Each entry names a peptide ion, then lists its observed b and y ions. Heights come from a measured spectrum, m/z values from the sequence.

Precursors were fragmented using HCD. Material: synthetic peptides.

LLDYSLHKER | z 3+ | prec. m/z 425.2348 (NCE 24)
(175.119,3) [y1]
(227.175,7) [b2]
(285.161,1) [y4++]
(304.162,1) [y2]
(341.703,1) [y5++]
(342.202,1) [b3]
(385.219,6) [y6++]
(432.257,4) [y3]
(466.751,17) [y7++]
(524.265,100) [y8++]
(569.315,6) [y4]
(580.807,53) [y9++]
(682.399,1) [y5]
(769.432,4) [y6]

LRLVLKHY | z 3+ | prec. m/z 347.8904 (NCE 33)
(182.081,14) [y1]
(192.142,2) [b3++]
(270.192,97) [b2]
(280.663,3) [y4++]
(319.140,100) [y2]
(330.197,1) [y5++]
(383.277,58) [b3]
(430.795,1) [b7++]
(447.235,15) [y3]
(464.790,5) [y7++]
(482.345,37) [b4]
(560.319,9) [y4]
(595.429,3) [b5]
(659.388,2) [y5]
(723.524,16) [b6]

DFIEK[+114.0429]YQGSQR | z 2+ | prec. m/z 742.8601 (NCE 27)
(175.119,9) [y1]
(263.103,62) [b2]
(303.178,7) [y2]
(376.187,26) [b3]
(390.210,13) [y3]
(447.231,63) [y4]
(490.749,15) [y7++]
(505.229,12) [b4]
(555.270,24) [y8++]
(575.290,47) [y5]
(611.812,48) [y9++]
(685.347,9) [y10++]
(738.353,100) [y6]
(747.367,15) [b5]
(910.430,8) [b6]
(980.491,52) [y7]
(1038.489,8) [b7]
(1095.510,3) [b8]
(1109.533,73) [y8]
(1222.617,13) [y9]
(1310.601,2) [b10]

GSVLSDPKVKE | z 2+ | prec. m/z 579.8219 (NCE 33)
(145.061,5) [b2]
(148.060,11) [y1]
(244.129,41) [b3]
(276.155,22) [y2]
(300.689,3) [y5++]
(357.213,10) [b4]
(358.203,2) [y6++]
(375.224,9) [y3]
(401.719,3) [y7++]
(444.245,3) [b5]
(458.261,24) [y8++]
(503.319,3) [y4]
(507.795,11) [y9++]
(551.311,2) [y10++]
(559.272,2) [b6]
(600.372,100) [y5]
(715.398,12) [y6]
(784.420,3) [b8]
(802.430,53) [y7]
(883.488,9) [b9]
(915.515,41) [y8]
(1014.583,3) [y9]

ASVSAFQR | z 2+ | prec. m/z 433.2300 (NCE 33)
(159.076,12) [b2]
(175.119,14) [y1]
(303.178,4) [y2]
(345.177,1) [b4]
(450.246,15) [y3]
(521.283,24) [y4]
(608.315,100) [y5]
(707.383,23) [y6]
(794.416,7) [y7]

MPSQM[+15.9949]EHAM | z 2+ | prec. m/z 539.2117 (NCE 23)
(150.058,2) [y1]
(221.095,7) [y2]
(229.101,8) [b2]
(316.133,3) [b3]
(358.154,3) [y3]
(425.165,12) [y7++]
(429.168,25) [b7++]
(444.191,1) [b4]
(464.686,44) [b8++]
(473.691,100) [y8++]
(487.197,2) [y4]
(591.227,1) [b5]
(634.232,6) [y5]
(720.269,3) [b6]
(762.291,5) [y6]
(849.323,27) [y7]
(857.328,8) [b7]
(928.365,2) [b8]
(946.376,36) [y8]

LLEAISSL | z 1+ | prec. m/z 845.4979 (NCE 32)
(132.102,2) [y1]
(219.134,8) [y2]
(227.175,57) [b2]
(306.166,8) [y3]
(356.218,52) [b3]
(419.250,3) [y4]
(427.255,100) [b4]
(490.287,2) [y5]
(540.339,10) [b5]
(627.371,3) [b6]

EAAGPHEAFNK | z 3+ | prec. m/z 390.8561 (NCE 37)
(147.113,98) [y1]
(201.087,27) [b2]
(261.156,91) [y2]
(272.124,2) [b3]
(373.185,100) [y6++]
(408.224,32) [y3]
(421.711,33) [y7++]
(450.222,25) [y8++]
(479.261,50) [y4]
(485.741,10) [y9++]
(563.257,65) [b6]
(608.304,48) [y5]
(745.363,43) [y6]
(842.416,3) [y7]
(899.437,2) [y8]

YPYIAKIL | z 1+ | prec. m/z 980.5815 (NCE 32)
(245.186,4) [y2]
(261.123,91) [b2]
(373.281,18) [y3]
(424.187,100) [b3]
(444.318,16) [y4]
(537.271,49) [b4]
(557.402,5) [y5]
(608.308,36) [b5]
(736.403,54) [b6]
(817.518,4) [y7]
(849.487,49) [b7]

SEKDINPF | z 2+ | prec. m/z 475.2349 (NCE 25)
(166.086,16) [y1]
(217.082,7) [b2]
(263.139,100) [y2]
(344.169,6) [b6++]
(377.182,4) [y3]
(392.695,9) [b7++]
(460.204,6) [b4]
(573.288,12) [b5]
(687.331,69) [b6]
(733.388,11) [y6]